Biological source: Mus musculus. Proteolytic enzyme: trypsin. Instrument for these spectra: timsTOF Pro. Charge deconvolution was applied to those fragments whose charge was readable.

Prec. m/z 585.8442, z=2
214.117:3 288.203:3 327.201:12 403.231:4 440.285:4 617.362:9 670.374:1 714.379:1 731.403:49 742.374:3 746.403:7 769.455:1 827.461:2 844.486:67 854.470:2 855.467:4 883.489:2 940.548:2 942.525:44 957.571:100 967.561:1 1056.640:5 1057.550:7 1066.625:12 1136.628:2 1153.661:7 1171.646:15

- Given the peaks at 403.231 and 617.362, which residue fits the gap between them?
  Peak-to-peak difference 214.131; matches lysine (K) with hydroxyisobutyrylation, residue mass 214.132.

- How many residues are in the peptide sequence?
  Its length is 9 residues.

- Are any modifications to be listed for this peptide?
  Yes, the peptide has hydroxyisobutyrylation on K6.

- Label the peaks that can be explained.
  m/z 288.203: y2 +IR
m/z 403.231: y3 +D
m/z 617.362: y4 +K[+86.0368]
m/z 731.403: y5 +N
m/z 844.486: y6 +I
m/z 957.571: y7 +L
m/z 1056.640: y8 +V
m/z 214.117: b2 +NV
m/z 327.201: b3 +L
m/z 440.285: b4 +I
m/z 883.489: b7 +NK[+86.0368]D
m/z 714.379: y5-NH3
m/z 827.461: y6-NH3
m/z 940.548: y7-NH3

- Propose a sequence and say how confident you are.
  NVLINK[+86.0368]DIR, 90%

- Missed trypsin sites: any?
  No site was missed.

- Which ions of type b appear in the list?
  b2, b3, b4 and b7.

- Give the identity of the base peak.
  The peak at m/z 957.571 belongs to y7, i.e. the last 7 residues (LINKDIR), charge 1+.

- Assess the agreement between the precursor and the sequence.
  The error is -2.5 ppm, given a calculated m/z of 585.8457.